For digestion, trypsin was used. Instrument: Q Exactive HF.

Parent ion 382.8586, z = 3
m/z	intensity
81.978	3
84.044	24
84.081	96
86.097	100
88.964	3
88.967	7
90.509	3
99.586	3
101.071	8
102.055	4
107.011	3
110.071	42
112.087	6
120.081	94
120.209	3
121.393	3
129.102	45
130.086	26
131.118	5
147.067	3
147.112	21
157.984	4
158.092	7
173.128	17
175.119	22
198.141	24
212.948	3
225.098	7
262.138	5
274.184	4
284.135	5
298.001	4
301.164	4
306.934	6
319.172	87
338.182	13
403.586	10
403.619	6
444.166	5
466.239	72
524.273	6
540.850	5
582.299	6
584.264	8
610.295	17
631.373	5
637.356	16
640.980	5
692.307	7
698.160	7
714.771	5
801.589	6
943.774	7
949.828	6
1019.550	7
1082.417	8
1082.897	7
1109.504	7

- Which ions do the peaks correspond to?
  [(175.119, "y1 +R"), (319.172, "y3 +GS"), (466.239, "y4 +F"), (338.182, "b3 +TVH"), (610.295, "b6 +SQG"), (158.092, "y1-NH3"), (301.164, "y3-H2O"), (173.128, "a2"), (582.299, "a6"), (84.044, "imm(Q-NH3)"), (101.071, "imm(Q)"), (110.071, "imm(H)"), (112.087, "imm(R-NH3)"), (120.081, "imm(F)")]

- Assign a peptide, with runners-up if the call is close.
  TVHSQGAFGSR
Probability: 99%
Runners-up: none in contention

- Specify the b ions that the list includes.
  b3 and b6.

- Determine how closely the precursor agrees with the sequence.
  The calculated m/z equals 382.8599; accordingly, the error equals -3.3 ppm.

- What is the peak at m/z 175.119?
  m/z 175.119 is due to y1, that is, the last residue (R), charge 1+.